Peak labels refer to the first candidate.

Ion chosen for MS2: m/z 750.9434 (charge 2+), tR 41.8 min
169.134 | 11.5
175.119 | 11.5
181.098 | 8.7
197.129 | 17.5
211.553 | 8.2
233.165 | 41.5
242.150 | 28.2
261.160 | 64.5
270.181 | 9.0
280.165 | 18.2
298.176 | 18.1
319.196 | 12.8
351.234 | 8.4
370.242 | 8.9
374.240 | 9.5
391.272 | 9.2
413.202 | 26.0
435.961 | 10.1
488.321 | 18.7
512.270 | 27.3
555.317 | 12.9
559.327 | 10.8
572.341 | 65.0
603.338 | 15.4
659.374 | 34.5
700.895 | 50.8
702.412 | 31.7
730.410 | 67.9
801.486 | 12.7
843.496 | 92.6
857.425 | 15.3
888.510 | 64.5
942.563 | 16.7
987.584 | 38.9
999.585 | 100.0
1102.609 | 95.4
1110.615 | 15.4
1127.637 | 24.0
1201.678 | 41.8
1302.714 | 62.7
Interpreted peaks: y_3 at 319.196, y_6 at 572.341, y_7 at 659.374, y_8 at 730.410, y_9 at 843.496, y_10 at 942.563, y_11 at 999.585, y_12 at 1127.637, b_2 at 261.160, b_5 at 559.327, y_6-NH3 at 555.317, y_12-NH3 at 1110.615, a_2 at 233.165, internal LQ at 242.150, internal GVI at 270.181
First choice: FLLQGVIASPGVTAK (confidence 0.99)
Modifications: none | Elemental formula: C70H117N17O19 | Calculated monoisotopic mass: 1499.8712 Da | Precursor mass error: +0.7 ppm | Share of listed intensity explained: 48% | Backbone bonds with an ion: 9 of 14 | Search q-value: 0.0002
Probable second peptide in the scan: VPTVDVSVVDLTVR (2+, m/z 749.93): y_1 at 175.119, b_2 at 197.129, b_3 at 298.176, y_4 at 488.321, b_5 at 512.270, y_6 at 702.412, y_7 at 801.486, y_8 at 888.510, y_9 at 987.584, y_10 at 1102.609, y_11 at 1201.678

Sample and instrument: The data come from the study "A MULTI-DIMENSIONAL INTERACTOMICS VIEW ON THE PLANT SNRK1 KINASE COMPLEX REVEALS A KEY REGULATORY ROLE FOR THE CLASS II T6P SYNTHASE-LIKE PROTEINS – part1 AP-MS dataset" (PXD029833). Organism: Arabidopsis thaliana. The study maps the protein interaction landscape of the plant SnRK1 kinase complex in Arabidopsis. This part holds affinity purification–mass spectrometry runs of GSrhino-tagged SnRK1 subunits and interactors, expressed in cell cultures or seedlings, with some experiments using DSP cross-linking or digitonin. Digest: trypsin.